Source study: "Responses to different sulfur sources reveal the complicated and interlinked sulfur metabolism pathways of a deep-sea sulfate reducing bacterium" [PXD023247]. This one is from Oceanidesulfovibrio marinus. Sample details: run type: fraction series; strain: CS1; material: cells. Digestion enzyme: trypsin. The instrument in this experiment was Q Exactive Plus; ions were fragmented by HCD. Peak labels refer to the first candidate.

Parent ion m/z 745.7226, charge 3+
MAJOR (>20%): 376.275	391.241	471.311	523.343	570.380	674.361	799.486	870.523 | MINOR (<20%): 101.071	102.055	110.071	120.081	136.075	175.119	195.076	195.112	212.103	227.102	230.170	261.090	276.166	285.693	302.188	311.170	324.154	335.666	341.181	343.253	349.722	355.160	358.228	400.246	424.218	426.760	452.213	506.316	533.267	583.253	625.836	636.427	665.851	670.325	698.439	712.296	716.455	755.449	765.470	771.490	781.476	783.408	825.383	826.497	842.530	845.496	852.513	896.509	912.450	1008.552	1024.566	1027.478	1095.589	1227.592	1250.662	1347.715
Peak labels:
175.119 y1 +R
276.166 y2 +T
533.267 y4 +QE
670.325 y5 +H
335.666 y5(2+)
783.408 y6 +L
912.450 y7 +E
1027.478 y8 +D
1227.592 y10 +SL
343.253 b1 +(+229.16)-L
506.316 b2 +Y
716.455 b4 +PL
845.496 b5 +E
1008.552 b6 +Y
1095.589 b7 +S
698.439 b4-H2O
101.071 imm Q
102.055 imm E
110.071 imm H
136.075 imm Y
230.170 intact tag
Ranked matches:
1. (+229.16)-LYPLEYSLDELHQETR [firm, 99%]
Matched intensity: 20%
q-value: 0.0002